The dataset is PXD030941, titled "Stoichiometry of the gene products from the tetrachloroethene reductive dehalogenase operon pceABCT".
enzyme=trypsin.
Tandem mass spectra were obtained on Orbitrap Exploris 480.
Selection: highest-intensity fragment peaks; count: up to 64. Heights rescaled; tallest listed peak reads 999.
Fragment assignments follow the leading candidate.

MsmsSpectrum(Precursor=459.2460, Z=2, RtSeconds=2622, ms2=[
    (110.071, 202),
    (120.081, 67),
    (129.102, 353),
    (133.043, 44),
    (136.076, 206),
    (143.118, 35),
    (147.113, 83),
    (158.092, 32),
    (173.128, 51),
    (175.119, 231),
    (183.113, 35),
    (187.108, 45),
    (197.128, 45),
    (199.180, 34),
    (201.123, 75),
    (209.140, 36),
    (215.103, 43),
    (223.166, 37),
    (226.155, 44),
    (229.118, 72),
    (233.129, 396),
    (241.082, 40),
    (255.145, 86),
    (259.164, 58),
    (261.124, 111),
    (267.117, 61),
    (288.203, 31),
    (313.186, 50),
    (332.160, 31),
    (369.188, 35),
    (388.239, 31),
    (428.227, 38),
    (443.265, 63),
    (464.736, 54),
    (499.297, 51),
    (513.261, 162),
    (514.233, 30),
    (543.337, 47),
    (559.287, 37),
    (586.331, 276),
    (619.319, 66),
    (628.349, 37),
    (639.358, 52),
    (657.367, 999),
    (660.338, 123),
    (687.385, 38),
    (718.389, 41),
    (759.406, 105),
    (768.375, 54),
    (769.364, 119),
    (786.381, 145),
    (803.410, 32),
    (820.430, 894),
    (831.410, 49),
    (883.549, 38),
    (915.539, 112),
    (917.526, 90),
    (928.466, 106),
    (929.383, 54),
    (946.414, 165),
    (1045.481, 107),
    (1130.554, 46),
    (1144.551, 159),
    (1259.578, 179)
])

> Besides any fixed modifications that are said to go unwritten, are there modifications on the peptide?
No, nothing to report.

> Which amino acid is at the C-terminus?
It is arginine (R).

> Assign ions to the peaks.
[(657.367, "y6"), (820.430, "y7"), (233.129, "a2"), (586.331, "y5"), (175.119, "y1"), (136.076, "Y immonium"), (261.124, "b2"), (255.145, "y2-NH3"), (201.123, "int. SL"), (639.358, "y6-H2O"), (499.297, "y4"), (173.128, "int. SL-CO"), (369.188, "y3-NH3"), (183.113, "int. SL-H2O"), (158.092, "y1-NH3"), (803.410, "y7-NH3"), (332.160, "b3")]

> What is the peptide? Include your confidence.
- PYASLNPR, very strong

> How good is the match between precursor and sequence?
The calculated m/z is 459.2456, so the error is +0.9 ppm.